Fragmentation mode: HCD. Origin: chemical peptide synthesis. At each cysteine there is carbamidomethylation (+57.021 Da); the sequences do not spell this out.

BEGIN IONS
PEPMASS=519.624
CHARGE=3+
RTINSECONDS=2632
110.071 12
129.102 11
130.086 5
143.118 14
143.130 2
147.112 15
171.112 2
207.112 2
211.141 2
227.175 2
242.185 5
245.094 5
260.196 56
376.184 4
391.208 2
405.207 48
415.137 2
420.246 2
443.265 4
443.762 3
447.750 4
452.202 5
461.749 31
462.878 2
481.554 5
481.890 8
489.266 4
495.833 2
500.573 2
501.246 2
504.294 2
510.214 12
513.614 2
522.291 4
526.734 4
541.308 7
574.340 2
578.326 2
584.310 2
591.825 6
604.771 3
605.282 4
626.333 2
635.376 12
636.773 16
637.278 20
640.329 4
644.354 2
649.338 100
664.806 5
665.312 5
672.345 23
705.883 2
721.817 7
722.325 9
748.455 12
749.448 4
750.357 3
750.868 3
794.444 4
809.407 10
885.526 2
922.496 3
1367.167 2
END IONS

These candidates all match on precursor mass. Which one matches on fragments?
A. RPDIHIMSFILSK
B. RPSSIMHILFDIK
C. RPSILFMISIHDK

Option: B; peptide: RPSSIMHILFDIK.

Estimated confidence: secure, 99%
Peak assignments: {"649.338": "b11(2+)", "260.196": "y2", "405.207": "b7(2+)", "461.749": "b8(2+)", "672.345": "b6", "147.112": "y1", "110.071": "H immonium", "635.376": "y5", "748.455": "y6", "129.102": "y1-H2O", "809.407": "b7", "541.308": "b5", "591.825": "b10(2+)", "242.185": "y2-H2O", "130.086": "y1-NH3", "522.291": "y4", "489.266": "ILFD internal", "443.265": "y7(2+)", "376.184": "LFD internal", "640.329": "b11-H2O(2+)", "922.496": "b8", "705.883": "b12(2+)", "885.526": "y7", "227.175": "IL internal", "513.614": "prec-H2O(3+)", "644.354": "a6"}